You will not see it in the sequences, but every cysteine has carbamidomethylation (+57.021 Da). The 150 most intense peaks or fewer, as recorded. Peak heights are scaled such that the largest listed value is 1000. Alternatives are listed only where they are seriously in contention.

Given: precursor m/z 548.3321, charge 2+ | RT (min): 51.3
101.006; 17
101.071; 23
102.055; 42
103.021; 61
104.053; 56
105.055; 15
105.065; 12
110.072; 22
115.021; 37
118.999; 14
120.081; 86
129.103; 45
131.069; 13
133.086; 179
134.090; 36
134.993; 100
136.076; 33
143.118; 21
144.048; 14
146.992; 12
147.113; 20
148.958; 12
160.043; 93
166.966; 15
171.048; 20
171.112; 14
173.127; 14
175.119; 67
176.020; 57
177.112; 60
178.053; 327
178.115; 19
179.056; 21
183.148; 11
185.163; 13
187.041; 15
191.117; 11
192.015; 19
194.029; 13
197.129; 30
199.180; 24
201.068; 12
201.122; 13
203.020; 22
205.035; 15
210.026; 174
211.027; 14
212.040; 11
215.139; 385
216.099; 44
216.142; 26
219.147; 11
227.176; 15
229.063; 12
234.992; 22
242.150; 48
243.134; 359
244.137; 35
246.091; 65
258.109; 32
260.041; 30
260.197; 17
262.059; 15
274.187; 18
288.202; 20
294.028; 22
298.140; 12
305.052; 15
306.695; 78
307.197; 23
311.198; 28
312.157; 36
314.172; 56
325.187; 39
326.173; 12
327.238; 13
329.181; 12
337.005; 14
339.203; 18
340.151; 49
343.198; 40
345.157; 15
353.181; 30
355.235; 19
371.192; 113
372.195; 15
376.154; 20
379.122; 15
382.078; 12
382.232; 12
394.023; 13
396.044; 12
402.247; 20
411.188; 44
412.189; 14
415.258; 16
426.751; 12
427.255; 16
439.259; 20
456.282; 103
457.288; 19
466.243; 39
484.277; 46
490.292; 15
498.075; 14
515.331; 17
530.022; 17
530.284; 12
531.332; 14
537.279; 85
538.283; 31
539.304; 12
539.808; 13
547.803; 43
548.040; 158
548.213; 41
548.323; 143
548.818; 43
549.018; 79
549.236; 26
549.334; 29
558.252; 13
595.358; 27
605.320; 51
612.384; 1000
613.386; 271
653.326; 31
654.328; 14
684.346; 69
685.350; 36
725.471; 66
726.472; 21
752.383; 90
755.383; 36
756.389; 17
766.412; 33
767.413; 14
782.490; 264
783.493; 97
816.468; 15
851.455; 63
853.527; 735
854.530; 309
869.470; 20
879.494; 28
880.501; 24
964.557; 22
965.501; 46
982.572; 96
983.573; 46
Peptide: LEAGLPLQVR
Certainty: 99%
Modifications: none
Elemental formula: C49H86N14O14
Theoretical neutral mass: 1094.6448 Da
Share of listed intensity explained: 54%
Bond coverage: 9 of 9
From protein: Chromogranin-A (CHGA, P10645)
Protein positions: 403-412
Neutral mass: 1094.650 Da
Cleavage: one end was not made by the enzyme
Fragment annotation: [(101.071, "immonium Q"), (102.055, "immonium E"), (143.118, "internal GL-28"), (171.112, "internal GL"), (175.119, "y1"), (215.139, "a2"), (216.142, "a2 isotope"), (242.150, "internal LQ"), (243.134, "b2"), (244.137, "b2 isotope"), (258.109, "internal EAG"), (274.187, "y2"), (306.695, "y5^2+"), (307.197, "y5^2+ isotope"), (314.172, "b3"), (339.203, "internal PLQ"), (343.198, "a4"), (353.181, "b4-18"), (371.192, "b4"), (372.195, "b4 isotope"), (402.247, "y3"), (456.282, "a5"), (457.288, "a5 isotope"), (484.277, "b5"), (515.331, "y4"), (595.358, "y5-17"), (612.384, "y5"), (613.386, "y5 isotope"), (725.471, "y6"), (726.472, "y6 isotope"), (782.490, "y7"), (783.493, "y7 isotope"), (853.527, "y8"), (854.530, "y8 isotope"), (964.557, "y9-18"), (982.572, "y9"), (983.573, "y9 isotope")]

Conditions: Material from Homo sapiens was analysed. Sample conditions: genotype: CPE knockout. Protease for the digest: trypsin. Instrument of acquisition: Orbitrap Exploris 480.